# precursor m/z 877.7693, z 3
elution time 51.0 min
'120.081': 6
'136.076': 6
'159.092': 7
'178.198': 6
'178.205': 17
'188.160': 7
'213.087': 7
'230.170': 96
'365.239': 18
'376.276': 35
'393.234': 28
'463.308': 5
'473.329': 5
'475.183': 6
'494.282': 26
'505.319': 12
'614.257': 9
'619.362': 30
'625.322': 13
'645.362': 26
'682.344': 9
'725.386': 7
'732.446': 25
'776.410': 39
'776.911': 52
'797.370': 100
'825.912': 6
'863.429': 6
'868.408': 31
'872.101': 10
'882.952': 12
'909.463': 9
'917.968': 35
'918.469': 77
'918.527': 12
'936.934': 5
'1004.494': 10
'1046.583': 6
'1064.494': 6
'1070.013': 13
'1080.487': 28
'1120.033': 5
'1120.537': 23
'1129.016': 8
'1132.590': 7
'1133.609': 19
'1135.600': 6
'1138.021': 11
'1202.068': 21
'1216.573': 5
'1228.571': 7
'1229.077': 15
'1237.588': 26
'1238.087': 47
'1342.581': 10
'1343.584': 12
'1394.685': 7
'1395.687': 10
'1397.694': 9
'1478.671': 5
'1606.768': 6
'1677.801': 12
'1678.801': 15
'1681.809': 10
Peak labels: y1 376.276 | y2 505.319 | y3 619.362 | y4 732.446 | y5 918.527 | y6 1046.583 | y7 1133.609 | y8 2+ 645.362 | y10 2+ 776.410 | y13 2+ 917.968 | y17 2+ 1120.033 | b1 393.234 | b2 494.282 | b3 625.322 | b4 682.344 | b5 797.370 | b6 868.408 | b8 1080.487 | b10 1342.581 | y13-NH3 2+ 909.463 | a1 365.239 | p-NH3 3+ 872.101 | internal PD 213.087 | internal PDFD 475.183 | imm F 120.081 | imm Y 136.076 | imm W 159.092 | tag ion 230.170 | y10 2+ M+1 776.911 | y13 2+ M+1 918.469 | b10 M+1 1343.584
Possible sequences: {"(+229.16)-YTMGDAPDFDRSQWLNEK(+229.16)": "secure"}
Molecular formula: C111[13C]8H177N27[15N]2O36S
Error: +0.8 ppm
Intensity explained: 69%
Bonds covered: 15 of 17
Residues whose order the peaks leave open: P7-D8, F9-D10

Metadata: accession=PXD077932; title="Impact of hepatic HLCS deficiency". Organism of origin: Mus musculus. Sample details: run type: fraction series; material: liver; genotype: Hlcs floxed; time: 24 h fasted; tmt mix: eGFP-injected control and iCre-injected Hlcs liver knockout; fraction: 2. Proteins were proteolysed with trypsin. Precursors were fragmented using HCD; instrument: Orbitrap Fusion Lumos.